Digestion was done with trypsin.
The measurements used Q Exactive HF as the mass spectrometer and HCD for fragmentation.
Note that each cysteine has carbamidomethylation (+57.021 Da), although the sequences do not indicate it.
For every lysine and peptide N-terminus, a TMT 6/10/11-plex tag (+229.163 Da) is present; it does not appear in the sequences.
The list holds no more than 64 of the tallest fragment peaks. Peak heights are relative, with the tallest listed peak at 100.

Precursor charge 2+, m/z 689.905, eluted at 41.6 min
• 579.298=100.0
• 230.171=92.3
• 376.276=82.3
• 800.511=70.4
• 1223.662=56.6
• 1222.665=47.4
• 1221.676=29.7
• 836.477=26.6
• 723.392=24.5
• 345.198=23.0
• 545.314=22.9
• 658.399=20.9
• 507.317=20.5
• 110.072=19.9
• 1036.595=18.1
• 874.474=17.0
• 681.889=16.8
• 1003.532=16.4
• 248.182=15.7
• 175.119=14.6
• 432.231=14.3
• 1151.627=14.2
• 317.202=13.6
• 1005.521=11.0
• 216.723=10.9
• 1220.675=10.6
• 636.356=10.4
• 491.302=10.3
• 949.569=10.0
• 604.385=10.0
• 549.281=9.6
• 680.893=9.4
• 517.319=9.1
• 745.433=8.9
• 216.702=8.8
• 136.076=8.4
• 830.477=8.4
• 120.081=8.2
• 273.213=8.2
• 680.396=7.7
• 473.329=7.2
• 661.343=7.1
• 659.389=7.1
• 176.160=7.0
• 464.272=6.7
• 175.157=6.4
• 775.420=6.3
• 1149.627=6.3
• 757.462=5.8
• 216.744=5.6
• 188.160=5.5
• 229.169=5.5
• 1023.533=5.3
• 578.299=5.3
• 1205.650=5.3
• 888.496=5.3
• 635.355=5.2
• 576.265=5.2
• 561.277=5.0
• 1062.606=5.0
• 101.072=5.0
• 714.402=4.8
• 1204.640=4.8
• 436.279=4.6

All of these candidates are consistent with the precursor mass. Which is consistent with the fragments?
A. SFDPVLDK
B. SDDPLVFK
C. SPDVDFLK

Choice A, SFDPVLDK.

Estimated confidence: confident, 99%
Peak identities:
120.081,immonium F
230.171,cleaved tag
317.202,b1
376.276,y1
436.279,a2
464.272,b2
491.302,y2
579.298,b3
604.385,y3
680.893,precursor-18^2
775.420,b5
800.511,y5
888.496,b6
1003.532,b7
1062.606,y7
Probable co-eluting peptide: DSILSEMK [z=2] - b2 432.231, y2 507.317, b3 545.314, y3 636.356, b4 658.399, y4 723.392, b5 745.433, y5 836.477, b6 874.474, y7 1036.595